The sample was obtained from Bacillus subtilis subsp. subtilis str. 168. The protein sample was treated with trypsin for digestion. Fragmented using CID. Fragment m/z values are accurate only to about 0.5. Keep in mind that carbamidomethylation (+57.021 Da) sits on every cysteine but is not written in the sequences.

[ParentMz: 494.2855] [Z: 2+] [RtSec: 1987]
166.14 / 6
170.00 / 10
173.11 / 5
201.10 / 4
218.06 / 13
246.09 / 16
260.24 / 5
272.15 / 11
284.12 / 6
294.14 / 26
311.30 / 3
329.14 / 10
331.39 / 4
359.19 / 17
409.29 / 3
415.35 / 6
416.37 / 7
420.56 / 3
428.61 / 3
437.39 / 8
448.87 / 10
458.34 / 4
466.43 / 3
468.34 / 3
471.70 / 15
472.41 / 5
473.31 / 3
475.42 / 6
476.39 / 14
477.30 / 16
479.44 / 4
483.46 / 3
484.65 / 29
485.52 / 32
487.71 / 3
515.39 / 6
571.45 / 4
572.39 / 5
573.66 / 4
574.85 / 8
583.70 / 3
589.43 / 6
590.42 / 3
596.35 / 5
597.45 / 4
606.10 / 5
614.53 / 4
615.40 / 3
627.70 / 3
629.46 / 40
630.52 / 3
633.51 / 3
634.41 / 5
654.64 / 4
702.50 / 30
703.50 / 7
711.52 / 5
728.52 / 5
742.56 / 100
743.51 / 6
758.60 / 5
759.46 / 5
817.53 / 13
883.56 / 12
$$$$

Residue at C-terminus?
Lysine (K).

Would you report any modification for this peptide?
No.

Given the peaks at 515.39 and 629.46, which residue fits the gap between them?
Gap 114.07: asparagine (N), residue mass 114.04.

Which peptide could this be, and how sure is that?
#1 NMLNVGVIK, very high

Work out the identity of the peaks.
260.24 = y2; 416.37 = y4; 515.39 = y5; 629.46 = y6; 742.56 = y7; 437.39 = y8^2; 246.09 = b2; 359.19 = b3; 473.31 = b4; 572.39 = b5; 728.52 = b7; 218.06 = a2; 485.52 = parent-H2O^2; 630.52 = y6 M+1; 743.51 = y7 M+1

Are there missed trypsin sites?
Zero.

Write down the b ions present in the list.
b2, b3, b4, b5 and b7.

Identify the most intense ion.
For m/z 742.56, the assignment is y7: the last 7 residues (LNVGVIK), charge 1+.